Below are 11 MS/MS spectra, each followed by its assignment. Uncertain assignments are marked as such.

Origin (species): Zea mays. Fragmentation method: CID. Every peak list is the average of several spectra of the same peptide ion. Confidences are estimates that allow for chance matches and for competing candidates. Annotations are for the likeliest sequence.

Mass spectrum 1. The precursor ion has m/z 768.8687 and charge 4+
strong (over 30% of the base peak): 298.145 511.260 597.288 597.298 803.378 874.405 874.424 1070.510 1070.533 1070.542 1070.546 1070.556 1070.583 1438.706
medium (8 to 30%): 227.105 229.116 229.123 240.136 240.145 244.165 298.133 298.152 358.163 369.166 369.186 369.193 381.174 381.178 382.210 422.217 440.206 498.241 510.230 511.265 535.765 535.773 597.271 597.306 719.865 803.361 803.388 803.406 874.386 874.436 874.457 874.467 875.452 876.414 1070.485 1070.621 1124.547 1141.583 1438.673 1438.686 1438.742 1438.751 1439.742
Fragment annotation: 244.165 y2; 803.378 y7; 874.424 y8; 1070.533 y10; 535.773 y10++; 1141.583 y11; 1438.706 y14; 719.865 y14++; 229.116 b2; 358.163 b3; 597.288 b6; 876.414 b9-H2O; 240.136 internal-PAA; 298.145 internal-EPA; 382.210 internal-PAAAA
Proposed peptide: VEEPAAPAETEPAAAAEPEAAPVAAEEETPK
Reliability: 90%
Elemental formula: C132H206N32O52
Order taken from the database: V1-E2, P4-A6, P7-E17, P18-A20, P22-V23, A25-T29, P30-K31

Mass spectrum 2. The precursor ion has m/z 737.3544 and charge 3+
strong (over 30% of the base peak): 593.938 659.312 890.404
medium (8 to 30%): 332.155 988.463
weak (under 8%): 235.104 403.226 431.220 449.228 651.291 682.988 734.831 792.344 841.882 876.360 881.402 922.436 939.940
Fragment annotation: 449.228 y3; 651.291 y5; 922.436 y8; 734.831 y13++; 792.344 y14++; 841.882 y15++; 890.404 y16++; 939.940 y17++; 988.463 y18++; 659.312 y18+++; 682.988 y19+++; 235.104 b2; 332.155 b3; 431.220 b4; 881.402 b17++; 403.226 a4
Proposed peptide: YAPVPVDSQHGHSLASDHHR
Reliability: 90%
Elemental formula: C95H140N32O30
Order taken from the database: S8-H12, S13-A15, S16-D17, H18-R20

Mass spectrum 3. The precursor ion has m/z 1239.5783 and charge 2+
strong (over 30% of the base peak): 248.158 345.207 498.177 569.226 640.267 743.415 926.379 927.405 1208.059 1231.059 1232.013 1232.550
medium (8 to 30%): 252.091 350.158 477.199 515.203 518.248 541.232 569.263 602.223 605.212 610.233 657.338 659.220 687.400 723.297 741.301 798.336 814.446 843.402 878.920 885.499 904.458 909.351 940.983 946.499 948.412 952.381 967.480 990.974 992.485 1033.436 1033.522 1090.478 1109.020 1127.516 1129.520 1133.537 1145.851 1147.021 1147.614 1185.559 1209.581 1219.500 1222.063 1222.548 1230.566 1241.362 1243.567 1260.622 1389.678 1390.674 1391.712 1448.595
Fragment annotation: 248.158 y2; 345.207 y3; 743.415 y7; 814.446 y8; 885.499 y9; 1260.622 y12; 1389.678 y13; 990.974 y19++; 1129.520 y21++; 498.177 b4; 569.226 b5; 640.267 b6; 741.301 b7; 798.336 b8; 926.379 b9; 1243.567 y12-NH3; 723.297 b7-H2O; 909.351 b9-NH3; 541.232 a5; 1230.566 parent-H2O++; 1231.059 parent-NH3++; 1390.674 y13 M+1
Proposed peptide: YGYNAATGQYEDLM(ox)AAGIIDPTK
Reliability: 99%
Elemental formula: C109H164N26O38S
Order taken from the database: Y1-G2, Y3-N4, D12-M14, G17-D20, T22-K23

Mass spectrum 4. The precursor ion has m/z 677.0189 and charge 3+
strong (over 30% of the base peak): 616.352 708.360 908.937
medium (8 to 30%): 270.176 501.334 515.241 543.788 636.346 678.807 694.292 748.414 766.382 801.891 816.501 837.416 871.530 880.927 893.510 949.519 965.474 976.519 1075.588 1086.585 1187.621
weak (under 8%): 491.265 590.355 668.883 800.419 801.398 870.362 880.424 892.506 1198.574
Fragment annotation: 501.334 y5; 616.352 y6; 892.506 y8; 949.519 y9; 1086.585 y10; 543.788 y10++; 1187.621 y11; 708.360 y13++; 801.398 y15++; 880.424 y17++; 908.937 y18++; 965.474 y19++; 270.176 b3; 801.891 y15++ M+1; 880.927 y17++ M+1
Proposed peptide: VIGSAADPMTHGYLN(deam)ALVAK
Reliability: 99%
Elemental formula: C90H145N23O28S
Order taken from the database: S4-A5, A6-D7, P8-M9, Y13-L14, A16-K20

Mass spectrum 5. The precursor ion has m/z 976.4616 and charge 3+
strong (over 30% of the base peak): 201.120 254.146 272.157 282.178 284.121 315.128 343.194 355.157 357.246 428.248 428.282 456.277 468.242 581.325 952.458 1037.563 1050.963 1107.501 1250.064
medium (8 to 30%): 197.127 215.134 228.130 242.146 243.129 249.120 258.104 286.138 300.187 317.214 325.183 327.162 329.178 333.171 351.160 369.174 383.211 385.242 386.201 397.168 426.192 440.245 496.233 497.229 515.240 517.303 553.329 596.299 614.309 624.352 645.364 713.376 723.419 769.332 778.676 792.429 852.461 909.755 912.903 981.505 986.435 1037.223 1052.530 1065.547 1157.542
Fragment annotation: 517.303 y4; 645.364 y5; 792.429 y6; 952.458 y7; 1065.547 y8; 912.903 y14++; 986.435 y15++; 1050.963 y16++; 1107.501 y17++; 1250.064 y20++; 909.755 y22+++; 201.120 b2; 300.187 b3; 282.178 b3-H2O; 468.242 b5-H2O; 286.138 internal-VQ(deam)G; 325.183 internal-QTL-H2O; 343.194 internal-QTL
Proposed peptide: VTVQ(deam)GEVIEFC(cam)FGEEHLC(cam)FQTLQR
Reliability: 99%
Elemental formula: C129H195N33O41S2
From protein: Phosphoenolpyruvate carboxylase 1 (PEP1, P04711)
Protein's organism: Zea mays
Order taken from the database: V1-T2, G5-V7, C11-H16, T21-R24

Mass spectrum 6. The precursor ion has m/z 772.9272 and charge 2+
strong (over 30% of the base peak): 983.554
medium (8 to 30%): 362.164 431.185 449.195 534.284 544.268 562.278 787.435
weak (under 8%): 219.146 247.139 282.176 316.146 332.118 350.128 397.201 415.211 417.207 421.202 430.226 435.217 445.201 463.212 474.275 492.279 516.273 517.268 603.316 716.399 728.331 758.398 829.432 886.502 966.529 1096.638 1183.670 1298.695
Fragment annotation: 474.275 y3; 603.316 y4; 716.399 y5; 787.435 y6; 886.502 y7; 983.554 y8; 492.279 y8++; 1096.638 y9; 1183.670 y10; 1298.695 y11; 247.139 b2; 362.164 b3; 449.195 b4; 562.278 b5; 758.398 b7; 829.432 b8; 966.529 y8-NH3; 431.185 b4-H2O; 544.268 b5-H2O; 219.146 a2; 421.202 a4; 534.284 a5; 316.146 internal-DSL; 332.118 internal-FDS-H2O; 350.128 internal-FDS; 463.212 internal-FDSL
Proposed peptide: VFDSLPVAIEWLR
Reliability: 99%
Elemental formula: C74H113N17O19
Order taken from the database: V1-F2, W11-R13

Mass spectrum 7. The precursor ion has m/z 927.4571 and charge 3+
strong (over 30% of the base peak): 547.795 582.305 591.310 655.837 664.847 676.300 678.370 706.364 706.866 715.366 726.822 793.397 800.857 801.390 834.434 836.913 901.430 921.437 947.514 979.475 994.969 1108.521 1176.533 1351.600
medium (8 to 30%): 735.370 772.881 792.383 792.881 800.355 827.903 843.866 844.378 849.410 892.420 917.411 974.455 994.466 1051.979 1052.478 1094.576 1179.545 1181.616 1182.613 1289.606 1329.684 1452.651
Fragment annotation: 678.370 y6; 793.397 y7; 979.475 y8; 1108.521 y9; 1179.545 y10; 1351.600 y12; 676.300 y12++; 1452.651 y13; 726.822 y13++; 800.355 y14++; 843.866 y15++; 917.411 y16++; 834.434 b8; 947.514 b9; 1094.576 b10; 547.795 b10++; 1181.616 b11; 591.310 b11++; 664.847 b12++; 715.366 b13++; 772.881 b14++; 801.390 b15++; 836.913 b16++; 901.430 b17++; 994.466 b18++; 1051.979 b19++; 582.305 b11-H2O++; 655.837 b12-H2O++; 706.364 b13-H2O++; 706.866 b13-NH3++; 792.383 b15-H2O++; 792.881 b15-NH3++; 827.903 b16-H2O++; 892.420 b17-H2O++; 921.437 parent-H2O+++; 844.378 y15++ M+1; 994.969 b18++ M+1; 1052.478 b19++ M+1; 1182.613 b11 M+1
Proposed peptide: VPQHATSLIFSFTN(deam)GAEWDGPYTLK
Reliability: 99%
Elemental formula: C129H186N30O39
Order taken from the database: V1-L8, G20-K25

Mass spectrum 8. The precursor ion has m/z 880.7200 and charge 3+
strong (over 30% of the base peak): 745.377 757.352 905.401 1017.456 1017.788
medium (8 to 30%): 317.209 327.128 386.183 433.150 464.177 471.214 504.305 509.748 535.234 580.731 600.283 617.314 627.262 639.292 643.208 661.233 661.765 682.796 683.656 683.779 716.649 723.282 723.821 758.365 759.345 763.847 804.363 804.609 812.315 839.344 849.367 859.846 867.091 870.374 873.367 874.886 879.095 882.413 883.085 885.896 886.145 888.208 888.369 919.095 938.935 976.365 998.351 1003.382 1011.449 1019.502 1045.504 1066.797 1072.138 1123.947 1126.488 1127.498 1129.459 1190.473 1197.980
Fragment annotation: 317.209 y3; 617.314 y6; 745.377 y7; 905.401 y8; 509.748 y9++; 386.183 b3; 757.352 b7; 600.283 y6-NH3; 888.369 y8-NH3; 758.365 b7 M+1
Proposed peptide: WAQNSGINC(cam)EGFEELC(cam)QN(deam)GQAVK
Reliability: 75%
Runners-up: WAQNSGINC(cam)EGFEELC(cam)QNGQ(deam)AVK - 15%

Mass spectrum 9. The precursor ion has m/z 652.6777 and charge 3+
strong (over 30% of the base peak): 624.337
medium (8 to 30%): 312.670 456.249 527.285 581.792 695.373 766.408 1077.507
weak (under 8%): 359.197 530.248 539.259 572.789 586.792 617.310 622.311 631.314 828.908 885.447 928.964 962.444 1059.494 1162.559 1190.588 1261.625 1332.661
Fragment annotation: 359.197 y3; 456.249 y4; 527.285 y5; 624.337 y6; 312.670 y6++; 695.373 y7; 766.408 y8; 828.908 y16++; 885.447 y17++; 928.964 y18++; 1077.507 b10; 539.259 b10++; 1190.588 b11; 1261.625 b12; 631.314 b12++; 1332.661 b13; 1059.494 b10-H2O; 530.248 b10-H2O++; 586.792 b11-H2O++; 622.311 b12-H2O++
Proposed peptide: VSLTYTHSTSLAAPAPPSR
Reliability: 99%
Elemental formula: C86H138N24O28
Order taken from the database: T4-S10, P17-R19

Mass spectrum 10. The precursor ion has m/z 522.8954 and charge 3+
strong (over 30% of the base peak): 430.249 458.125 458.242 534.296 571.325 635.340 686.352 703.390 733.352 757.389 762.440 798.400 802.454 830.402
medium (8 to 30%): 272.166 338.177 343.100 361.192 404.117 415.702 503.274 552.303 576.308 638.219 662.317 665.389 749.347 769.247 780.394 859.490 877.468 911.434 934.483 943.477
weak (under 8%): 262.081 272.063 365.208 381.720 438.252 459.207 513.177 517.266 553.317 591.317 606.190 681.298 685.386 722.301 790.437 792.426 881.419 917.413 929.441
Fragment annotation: 338.177 y2; 534.296 y4; 635.340 y5; 798.400 y6; 929.441 y7; 638.219 b5; 769.247 b6; 517.266 y4-NH3; 780.394 y6-H2O; 911.434 y7-H2O; 404.117 internal-ENC(cam)
Proposed peptide: YAENC(cam)MYTPVYR
Reliability: 90%
Elemental formula: C69H99N17O21S2
From protein: NADP-dependent malic enzyme, chloroplastic (MOD1, P16243)
Protein's organism: Zea mays
Order taken from the database: Y1-C5, P9-V10, Y11-R12

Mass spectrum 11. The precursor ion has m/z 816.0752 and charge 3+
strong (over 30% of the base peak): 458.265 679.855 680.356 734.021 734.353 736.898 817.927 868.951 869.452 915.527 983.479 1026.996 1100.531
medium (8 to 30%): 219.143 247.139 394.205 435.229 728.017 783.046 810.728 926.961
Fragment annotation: 435.229 y3; 915.527 y8; 458.265 y8++; 680.356 y12++; 736.898 y13++; 868.951 y15++; 983.479 y17++; 1026.996 y18++; 1100.531 y19++; 734.021 y19+++; 783.046 y20+++; 247.139 b2; 394.205 b3; 219.143 a2; 734.353 y19+++ M+1; 869.452 y15++ M+1
Proposed peptide: VFFSNDTYLPSQ(deam)MPAALKPYR
Reliability: 50%
Runners-up: VFFSN(deam)DTYLPSQMPAALKPYR - 40%